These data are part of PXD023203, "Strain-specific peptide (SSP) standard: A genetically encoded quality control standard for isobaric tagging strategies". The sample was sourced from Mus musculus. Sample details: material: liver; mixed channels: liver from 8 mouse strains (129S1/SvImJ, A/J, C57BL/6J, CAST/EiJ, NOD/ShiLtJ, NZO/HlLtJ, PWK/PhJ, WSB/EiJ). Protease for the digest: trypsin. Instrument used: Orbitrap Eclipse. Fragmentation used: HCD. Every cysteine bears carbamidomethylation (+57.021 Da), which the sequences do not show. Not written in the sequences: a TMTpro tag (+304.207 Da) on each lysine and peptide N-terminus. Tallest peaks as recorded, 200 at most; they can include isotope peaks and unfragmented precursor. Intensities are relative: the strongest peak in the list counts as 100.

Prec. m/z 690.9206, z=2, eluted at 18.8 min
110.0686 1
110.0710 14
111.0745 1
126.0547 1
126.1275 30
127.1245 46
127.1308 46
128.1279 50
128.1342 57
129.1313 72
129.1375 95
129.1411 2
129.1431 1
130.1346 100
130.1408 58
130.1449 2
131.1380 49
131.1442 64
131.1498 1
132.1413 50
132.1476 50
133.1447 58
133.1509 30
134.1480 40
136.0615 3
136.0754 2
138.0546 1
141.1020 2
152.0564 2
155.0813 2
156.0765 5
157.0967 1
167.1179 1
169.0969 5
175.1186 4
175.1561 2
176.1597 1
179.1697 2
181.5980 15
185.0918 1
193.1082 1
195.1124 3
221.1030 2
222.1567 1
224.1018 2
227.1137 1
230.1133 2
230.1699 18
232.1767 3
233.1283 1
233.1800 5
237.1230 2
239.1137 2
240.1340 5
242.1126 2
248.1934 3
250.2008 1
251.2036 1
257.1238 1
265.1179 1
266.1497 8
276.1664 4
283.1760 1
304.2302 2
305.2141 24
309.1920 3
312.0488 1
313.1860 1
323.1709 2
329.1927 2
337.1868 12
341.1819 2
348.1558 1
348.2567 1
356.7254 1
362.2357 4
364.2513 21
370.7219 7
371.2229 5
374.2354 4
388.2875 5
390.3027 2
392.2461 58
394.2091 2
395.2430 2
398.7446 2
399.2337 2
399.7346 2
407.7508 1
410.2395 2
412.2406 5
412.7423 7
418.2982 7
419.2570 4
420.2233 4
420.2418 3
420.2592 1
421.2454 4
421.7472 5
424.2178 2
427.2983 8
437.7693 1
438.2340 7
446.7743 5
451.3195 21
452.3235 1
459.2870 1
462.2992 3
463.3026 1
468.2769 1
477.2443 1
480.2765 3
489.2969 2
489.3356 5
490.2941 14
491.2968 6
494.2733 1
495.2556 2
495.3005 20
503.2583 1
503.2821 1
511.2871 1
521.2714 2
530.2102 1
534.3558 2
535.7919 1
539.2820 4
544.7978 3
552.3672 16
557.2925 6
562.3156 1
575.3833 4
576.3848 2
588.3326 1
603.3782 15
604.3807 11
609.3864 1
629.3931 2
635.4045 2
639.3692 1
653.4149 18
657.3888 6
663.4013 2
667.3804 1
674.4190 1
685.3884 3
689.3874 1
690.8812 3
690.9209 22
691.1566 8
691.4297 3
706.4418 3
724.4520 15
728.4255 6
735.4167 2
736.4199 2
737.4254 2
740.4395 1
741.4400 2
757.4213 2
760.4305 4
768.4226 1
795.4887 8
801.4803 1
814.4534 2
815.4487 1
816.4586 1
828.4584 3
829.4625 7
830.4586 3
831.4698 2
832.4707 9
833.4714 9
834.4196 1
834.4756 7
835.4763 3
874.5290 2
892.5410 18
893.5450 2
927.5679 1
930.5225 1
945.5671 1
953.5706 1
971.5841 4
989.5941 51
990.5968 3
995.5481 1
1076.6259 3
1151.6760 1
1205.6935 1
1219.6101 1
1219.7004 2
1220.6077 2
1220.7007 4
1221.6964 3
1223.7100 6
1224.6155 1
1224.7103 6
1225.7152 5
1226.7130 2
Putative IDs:
* SPPAATTK [99%]
Mods: only the fixed ones
Theoretical neutral mass: 1379.8270 Da
Share of listed intensity explained: 74%
Cleavages seen: 7 of 7
Measured neutral mass: 1379.827 Da
Residues the ladder does not order: none
Peak identities: tag reporter = 130.1346; tag reporter = 129.1375; tag reporter = 129.1313; tag reporter = 131.1442; tag reporter = 130.1408; tag reporter = 133.1447; b1+ = 392.2461; tag reporter = 128.1342; y7+ = 989.5941; tag reporter = 128.1279; tag reporter = 132.1476; tag reporter = 132.1413; tag reporter = 131.1380; tag reporter = 127.1245; tag reporter = 127.1308; tag reporter = 134.1480; tag reporter = 133.1509; tag reporter = 126.1275; whole tag = 305.2141; prec++ = 690.9209; y1+ = 451.3195; a1+ = 364.2513; y7++ = 495.3005; y6+ = 892.5410; y3+ = 653.4149; y2+ = 552.3672; y4+ = 724.4520; PPAA internal = 337.1868; y5+ = 795.4887; PPA internal = 266.1497; PPAAT internal = 438.2340; b5+ = 728.4255; b4+ = 657.3888; y6++ = 446.7743; PA internal = 169.0969; PAA internal = 240.1340; PPAATT internal = 539.2820; y7-H2O+ = 971.5841; y7+ 13C = 990.5968; PP internal = 195.1124; y4-H2O+ = 706.4418; PA-CO internal = 141.1020; a4+ = 629.3931; y6-H2O+ = 874.5290; y3-H2O+ = 635.4045; PAAT internal = 341.1819; y6+ 13C = 893.5450; tag reporter = 129.1411; b2+ = 489.2969; tag reporter = 130.1449; y2-H2O+ = 534.3558; y1+ 13C = 452.3235; y6-H2O++ = 437.7693; tag reporter = 131.1498; PP-CO internal = 167.1179; b7+ = 930.5225; tag reporter = 129.1431